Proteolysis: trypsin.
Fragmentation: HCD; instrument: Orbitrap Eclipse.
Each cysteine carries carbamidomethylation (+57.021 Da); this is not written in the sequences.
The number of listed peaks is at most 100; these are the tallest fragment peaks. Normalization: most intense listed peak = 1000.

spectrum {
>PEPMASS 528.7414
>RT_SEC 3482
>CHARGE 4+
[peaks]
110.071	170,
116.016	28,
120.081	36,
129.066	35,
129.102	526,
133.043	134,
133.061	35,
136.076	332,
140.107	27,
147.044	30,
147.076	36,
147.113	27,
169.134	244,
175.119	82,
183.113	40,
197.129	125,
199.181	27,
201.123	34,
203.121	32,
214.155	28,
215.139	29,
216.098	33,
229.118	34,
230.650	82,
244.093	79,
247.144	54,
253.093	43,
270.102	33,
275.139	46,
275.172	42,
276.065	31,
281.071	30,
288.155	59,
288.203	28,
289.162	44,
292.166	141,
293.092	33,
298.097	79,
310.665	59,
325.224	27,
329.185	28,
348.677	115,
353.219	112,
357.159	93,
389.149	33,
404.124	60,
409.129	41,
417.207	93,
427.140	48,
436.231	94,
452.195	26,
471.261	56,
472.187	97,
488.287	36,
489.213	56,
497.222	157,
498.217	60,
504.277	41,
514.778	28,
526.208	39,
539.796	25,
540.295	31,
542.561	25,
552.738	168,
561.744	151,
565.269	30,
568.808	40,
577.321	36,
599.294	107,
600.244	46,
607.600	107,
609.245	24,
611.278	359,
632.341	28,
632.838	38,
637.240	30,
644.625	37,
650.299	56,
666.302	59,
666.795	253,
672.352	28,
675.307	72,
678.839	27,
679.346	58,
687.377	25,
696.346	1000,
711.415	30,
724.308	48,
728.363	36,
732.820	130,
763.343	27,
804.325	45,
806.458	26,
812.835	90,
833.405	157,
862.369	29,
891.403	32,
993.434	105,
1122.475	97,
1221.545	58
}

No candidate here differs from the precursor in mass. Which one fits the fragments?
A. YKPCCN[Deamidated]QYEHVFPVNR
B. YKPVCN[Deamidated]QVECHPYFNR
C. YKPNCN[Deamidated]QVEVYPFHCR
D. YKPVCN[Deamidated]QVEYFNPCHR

Candidate B.

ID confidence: near certain
Fragment assignments: 110.071 = Imm-H, 120.081 = Imm-F, 133.043 = Imm-C(cam), 136.076 = Imm-Y, 169.134 = internal PV-CO, 175.119 = y1, 197.129 = internal PV, 201.123 = internal VE-CO, 216.098 = internal N[Deamidated]Q-CO, 229.118 = internal VE, 244.093 = internal N[Deamidated]Q, 270.102 = internal CH-CO, 275.139 = b2-NH3, 276.065 = internal CN[Deamidated], 289.162 = y2, 292.166 = b2, 298.097 = internal CH, 325.224 = internal KPV, 348.677 = y5++, 357.159 = internal PVC, 389.149 = internal VEC, 404.124 = internal CN[Deamidated]Q, 409.129 = internal ECH-H2O, 417.207 = y6++, 427.140 = internal ECH, 436.231 = y3, 471.261 = b4-NH3, 472.187 = internal PVCN[Deamidated], 488.287 = b4, 497.222 = y7++, 526.208 = internal VECH, 552.738 = y8-H2O++, 561.744 = y8++, 599.294 = y4, 600.244 = internal PVCN[Deamidated]Q, 607.600 = y14+++, 611.278 = y9++, 650.299 = y15+++, 666.302 = y10-H2O++, 666.795 = y10-NH3++, 675.307 = y10++, 696.346 = y5, 724.308 = y11-NH3++, 732.820 = y11++, 763.343 = b6, 804.325 = y12-NH3++, 812.835 = y12++, 833.405 = y6, 862.369 = y13++, 891.403 = b7, 993.434 = y7, 1122.475 = y8, 1221.545 = y9